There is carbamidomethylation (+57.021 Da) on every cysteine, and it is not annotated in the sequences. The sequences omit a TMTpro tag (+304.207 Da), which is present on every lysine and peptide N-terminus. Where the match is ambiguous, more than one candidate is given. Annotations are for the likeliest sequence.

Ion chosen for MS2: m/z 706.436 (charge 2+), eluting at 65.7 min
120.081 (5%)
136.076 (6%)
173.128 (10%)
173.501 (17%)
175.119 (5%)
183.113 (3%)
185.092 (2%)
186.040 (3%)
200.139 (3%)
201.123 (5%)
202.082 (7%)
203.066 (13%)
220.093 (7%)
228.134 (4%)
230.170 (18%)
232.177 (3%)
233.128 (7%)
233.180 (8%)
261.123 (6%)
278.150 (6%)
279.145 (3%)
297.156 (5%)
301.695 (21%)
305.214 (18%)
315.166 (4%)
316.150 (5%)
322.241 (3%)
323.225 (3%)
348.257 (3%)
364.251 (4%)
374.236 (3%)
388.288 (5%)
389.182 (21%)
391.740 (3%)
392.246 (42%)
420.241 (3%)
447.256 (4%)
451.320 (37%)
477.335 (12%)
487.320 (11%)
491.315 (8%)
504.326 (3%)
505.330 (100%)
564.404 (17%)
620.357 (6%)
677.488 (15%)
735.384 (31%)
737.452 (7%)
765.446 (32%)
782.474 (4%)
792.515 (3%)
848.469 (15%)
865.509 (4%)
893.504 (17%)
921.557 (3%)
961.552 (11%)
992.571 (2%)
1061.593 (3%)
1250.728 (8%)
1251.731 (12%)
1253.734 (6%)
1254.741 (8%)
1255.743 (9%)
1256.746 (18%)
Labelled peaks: 505.33 = b2+; 392.25 = b1+; 451.32 = y1+; 735.38 = b4+; 305.21 = intact tag; 564.40 = y2+; 677.49 = y3+; 848.47 = b5+; 477.34 = a2+; 487.32 = b2-H2O+; 961.55 = b6+; 620.36 = b3+; 364.25 = a1+; 792.52 = y4+
Call: SIDDLLK
Estimated confidence: 0.50
Other possibilities: SLDDIIK (confidence 0.50)
Mass alone cannot separate the I and L versions.
Observed mass: 1410.857 Da

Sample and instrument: The analysed material came from Rattus norvegicus. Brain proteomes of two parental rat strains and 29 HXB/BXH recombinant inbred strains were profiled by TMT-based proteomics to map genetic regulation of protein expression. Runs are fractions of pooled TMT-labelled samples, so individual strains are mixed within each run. Conditions of this sample: material: whole brain. Proteins were digested with trypsin. Spectra were recorded on Orbitrap Fusion using HCD fragmentation.